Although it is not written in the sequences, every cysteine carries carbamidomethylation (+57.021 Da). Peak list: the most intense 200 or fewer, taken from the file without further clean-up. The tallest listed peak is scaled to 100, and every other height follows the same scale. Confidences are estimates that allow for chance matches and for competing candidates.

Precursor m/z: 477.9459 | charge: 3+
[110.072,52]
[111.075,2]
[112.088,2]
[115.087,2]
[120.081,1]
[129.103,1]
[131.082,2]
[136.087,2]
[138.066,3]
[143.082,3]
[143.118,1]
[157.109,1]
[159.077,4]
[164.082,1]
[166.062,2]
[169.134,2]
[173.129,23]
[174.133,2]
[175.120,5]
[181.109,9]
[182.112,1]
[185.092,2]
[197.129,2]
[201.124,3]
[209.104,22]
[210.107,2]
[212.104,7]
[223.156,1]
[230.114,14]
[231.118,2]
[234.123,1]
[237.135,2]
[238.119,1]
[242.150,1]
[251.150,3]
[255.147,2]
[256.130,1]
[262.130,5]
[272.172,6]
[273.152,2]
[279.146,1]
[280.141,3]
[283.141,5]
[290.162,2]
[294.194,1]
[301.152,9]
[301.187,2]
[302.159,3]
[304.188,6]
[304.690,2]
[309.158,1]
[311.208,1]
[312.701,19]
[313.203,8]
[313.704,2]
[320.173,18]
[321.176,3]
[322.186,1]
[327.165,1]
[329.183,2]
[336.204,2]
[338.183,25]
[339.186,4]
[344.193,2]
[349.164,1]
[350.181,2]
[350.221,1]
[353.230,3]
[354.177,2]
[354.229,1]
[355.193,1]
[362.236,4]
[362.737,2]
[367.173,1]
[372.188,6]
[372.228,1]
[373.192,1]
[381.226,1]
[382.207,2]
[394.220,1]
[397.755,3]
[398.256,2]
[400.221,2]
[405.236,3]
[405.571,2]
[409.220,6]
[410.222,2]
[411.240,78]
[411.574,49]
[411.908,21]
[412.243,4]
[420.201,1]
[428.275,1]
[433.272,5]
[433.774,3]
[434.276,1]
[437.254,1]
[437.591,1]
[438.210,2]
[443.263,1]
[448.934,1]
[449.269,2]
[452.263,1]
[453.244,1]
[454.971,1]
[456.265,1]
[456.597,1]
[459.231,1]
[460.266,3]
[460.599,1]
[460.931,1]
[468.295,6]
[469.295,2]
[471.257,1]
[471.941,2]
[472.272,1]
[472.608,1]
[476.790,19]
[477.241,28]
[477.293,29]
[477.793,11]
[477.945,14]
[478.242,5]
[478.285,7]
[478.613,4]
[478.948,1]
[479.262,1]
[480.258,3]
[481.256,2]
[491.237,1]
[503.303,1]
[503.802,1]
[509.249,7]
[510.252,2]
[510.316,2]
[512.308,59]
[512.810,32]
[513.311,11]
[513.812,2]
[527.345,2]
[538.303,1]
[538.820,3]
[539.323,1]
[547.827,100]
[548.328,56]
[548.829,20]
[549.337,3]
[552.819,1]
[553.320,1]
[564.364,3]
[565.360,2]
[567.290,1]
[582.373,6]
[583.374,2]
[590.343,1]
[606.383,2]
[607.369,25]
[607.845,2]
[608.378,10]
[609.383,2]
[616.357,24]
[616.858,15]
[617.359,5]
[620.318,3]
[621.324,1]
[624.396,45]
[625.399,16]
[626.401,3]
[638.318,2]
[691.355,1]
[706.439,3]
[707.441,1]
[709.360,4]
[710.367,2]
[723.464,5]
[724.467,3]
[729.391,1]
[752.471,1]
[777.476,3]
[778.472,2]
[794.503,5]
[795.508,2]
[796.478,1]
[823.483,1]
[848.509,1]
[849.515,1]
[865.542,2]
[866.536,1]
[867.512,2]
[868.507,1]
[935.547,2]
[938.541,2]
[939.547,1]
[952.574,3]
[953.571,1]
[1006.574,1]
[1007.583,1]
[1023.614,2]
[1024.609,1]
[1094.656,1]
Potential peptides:
  SLHAASAAVPVRPR (firm, 99%)
Molecular formula: C62H106N22O17; Precursor mass error: +3.7 ppm; Explained intensity: 80%; Cleavages seen: 13 of 13; Protein: Cyclin-I2 (CCNI2, Q6ZMN8); Protein's organism: Homo sapiens; Neutral mass: 1430.816 Da
Fragment matches:
  110.072 imm(H)
  111.075 imm(H) 13C
  112.088 imm(R-NH3)
  115.087 int. AA-CO
  131.082 int. AS-CO
  143.082 int. AA
  157.109 y_1-H2O
  159.077 int. AS
  169.134 int. VP-CO
  173.129 a_2
  174.133 a_2 13C
  175.120 y_1
  181.109 int. HA-CO
  182.112 int. HA-CO 13C
  197.129 int. VP
  201.124 b_2
  209.104 int. HA
  210.107 int. HA 13C
  212.104 int. AAS-H2O
  223.156 int. LH-CO
  230.114 int. AAS
  231.118 int. AAS 13C
  242.150 int. AAV
  251.150 int. LH
  255.147 y_2-NH3
  272.172 y_2
  280.141 int. HAA
  301.152 int. AASA
  302.159 int. AASA 13C
  304.188 y_5-NH3²⁺
  304.690 y_5-NH3²⁺ 13C
  312.701 y_5²⁺
  313.203 y_5²⁺ 13C
  313.704 y_5²⁺ 13C2
  320.173 b_3-H2O
  321.176 b_3-H2O 13C
  322.186 int. LHA
  329.183 int. SAAV
  338.183 b_3
  339.186 b_3 13C
  353.230 int. PVR
  362.236 y_6²⁺
  362.737 y_6²⁺ 13C
  367.173 int. HAAS
  381.226 a_4
  397.755 y_7²⁺
  398.256 y_7²⁺ 13C
  409.220 b_4
  410.222 b_4 13C
  411.240 y_12³⁺
  411.574 y_12³⁺ 13C
  411.908 y_12³⁺ 13C2
  412.243 y_12³⁺ 13C3
  428.275 y_3
  433.272 y_8²⁺
  433.774 y_8²⁺ 13C
  434.276 y_8²⁺ 13C2
  448.934 y_13³⁺
  449.269 y_13³⁺ 13C
  452.263 a_5
  453.244 b_10²⁺
  471.941 prec-H2O³⁺
  472.272 prec-H2O³⁺ 13C
  472.608 prec-H2O³⁺ 13C2
  477.945 prec³⁺
  480.258 b_5
  503.303 y_10-H2O²⁺
  503.802 y_10-H2O²⁺ 13C
  510.316 y_4-NH3
  512.308 y_10²⁺
  512.810 y_10²⁺ 13C
  513.311 y_10²⁺ 13C2
  513.812 y_10²⁺ 13C3
  527.345 y_4
  538.820 y_11-H2O²⁺
  539.323 y_11-H2O²⁺ 13C
  547.827 y_11²⁺
  548.328 y_11²⁺ 13C
  548.829 y_11²⁺ 13C2
  567.290 b_6
  607.369 y_5-NH3
  607.845 y_12-NH3²⁺
  608.378 y_5-NH3 13C
  609.383 y_5-NH3 13C2
  616.357 y_12²⁺
  616.858 y_12²⁺ 13C
  617.359 y_12²⁺ 13C2
  620.318 b_7-H2O
  621.324 b_7-H2O 13C
  624.396 y_5
  625.399 y_5 13C
  626.401 y_5 13C2
  691.355 b_8-H2O
  706.439 y_6-NH3
  707.441 y_6-NH3 13C
  709.360 b_8
  710.367 b_8 13C
  723.464 y_6
  724.467 y_6 13C
  777.476 y_7-NH3
  794.503 y_7
  795.508 y_7 13C
  848.509 y_8-NH3
  849.515 y_8-NH3 13C
  865.542 y_8
  935.547 y_9-NH3
  952.574 y_9
  953.571 y_9 13C
  1006.574 y_10-NH3
  1007.583 y_10-NH3 13C
  1023.614 y_10
  1024.609 y_10 13C
  1094.656 y_11

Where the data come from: Derived from Homo sapiens. Fragmented by HCD.